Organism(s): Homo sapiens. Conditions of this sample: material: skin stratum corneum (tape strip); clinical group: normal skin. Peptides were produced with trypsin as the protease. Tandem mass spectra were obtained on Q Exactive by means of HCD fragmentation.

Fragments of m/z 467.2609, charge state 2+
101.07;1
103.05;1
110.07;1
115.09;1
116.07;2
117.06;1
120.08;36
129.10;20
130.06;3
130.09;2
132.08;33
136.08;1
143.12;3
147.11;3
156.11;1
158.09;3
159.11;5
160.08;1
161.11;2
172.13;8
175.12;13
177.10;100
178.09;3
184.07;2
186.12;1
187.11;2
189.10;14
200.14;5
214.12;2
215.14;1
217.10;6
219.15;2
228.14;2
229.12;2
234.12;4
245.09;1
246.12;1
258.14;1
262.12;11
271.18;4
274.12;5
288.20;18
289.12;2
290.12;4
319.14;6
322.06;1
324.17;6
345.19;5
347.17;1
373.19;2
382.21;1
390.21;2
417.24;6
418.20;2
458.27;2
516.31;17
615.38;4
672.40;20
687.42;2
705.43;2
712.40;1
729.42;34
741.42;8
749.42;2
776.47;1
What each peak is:
  175.12 y1
  288.20 y2
  417.24 y3
  516.31 y4
  615.38 y5
  672.40 y6
  729.42 y7
  262.12 b2
  319.14 b3
  418.20 b4
  158.09 y1-NH3
  271.18 y2-NH3
  712.40 y7-NH3
  177.10 a1
  234.12 a2
  390.21 a4
  214.12 int GGV
  229.12 int VE
  120.08 Imm-F
Interpretation: [Carbamidomethyl]-FGGVVELR (high, 85%)
PTMs: carbamidomethylation on the N-terminus; Theoretical neutral mass: 932.5080 Da; Bonds covered: 7 of 7; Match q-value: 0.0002; Source protein: Ribose-5-phosphate isomerase (RPIA, P49247); Order taken from the database: none